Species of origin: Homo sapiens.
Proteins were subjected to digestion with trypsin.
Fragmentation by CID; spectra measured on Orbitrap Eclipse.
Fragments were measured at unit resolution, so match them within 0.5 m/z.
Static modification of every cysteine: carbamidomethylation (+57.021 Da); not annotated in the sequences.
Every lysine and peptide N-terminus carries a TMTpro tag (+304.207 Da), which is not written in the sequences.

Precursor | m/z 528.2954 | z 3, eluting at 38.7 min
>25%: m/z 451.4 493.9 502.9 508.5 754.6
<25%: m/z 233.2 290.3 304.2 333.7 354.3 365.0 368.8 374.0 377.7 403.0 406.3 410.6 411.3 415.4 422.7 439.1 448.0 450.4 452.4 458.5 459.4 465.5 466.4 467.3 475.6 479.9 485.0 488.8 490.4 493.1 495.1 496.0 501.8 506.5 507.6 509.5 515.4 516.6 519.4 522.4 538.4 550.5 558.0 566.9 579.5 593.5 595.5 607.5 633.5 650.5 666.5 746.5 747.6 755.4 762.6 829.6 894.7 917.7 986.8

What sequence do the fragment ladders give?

Given a precursor m/z of 528.2954 and a charge of 3+, the neutral mass equals 1581.864 Da.

Reading from the C-terminal end, the y series starts at water plus a proton (19.018):
y1 451.4: +432.4 = K(+304.21)
y2 508.5: +57.1 = G
y3 579.5: +71.0 = A
y4 666.5: +87.0 = S
y5 829.6: +163.1 = Y
Going from the last y ion to the whole peptide (MH+): 753.3 = a gap, left open

Take a proton (1.007) as the start and read the b series from the N-terminus:
b2 506.5: +505.5 = a gap (could be N + S, after taking off the terminal +304.21, in either order)
b3 607.5: +101.0 = T
b4 754.6: +147.1 = F
b5 917.7: +163.1 = Y

Partial sequence: [505.5]TFYSAGK.

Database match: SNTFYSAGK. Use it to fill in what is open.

505.5 = (tmtpro)-SN (calculated 505.282)
Whole peptide: calculated 1581.865 Da, measured 1581.864.

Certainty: confident
Annotated peaks: y1 (451.4) | y2 (508.5) | y3 (579.5) | y4 (666.5) | y4(2+) (333.7) | y5 (829.6) | y5(2+) (415.4) | b2 (506.5) | b3 (607.5) | b4 (754.6) | b5 (917.7) | b5(2+) (459.4) | b6(2+) (502.9) | b7(2+) (538.4) | b8(2+) (566.9) | y2-H2O (490.4) | b6-H2O(2+) (493.9) | y1+i (452.4) | y2+i (509.5) | b4+i (755.4)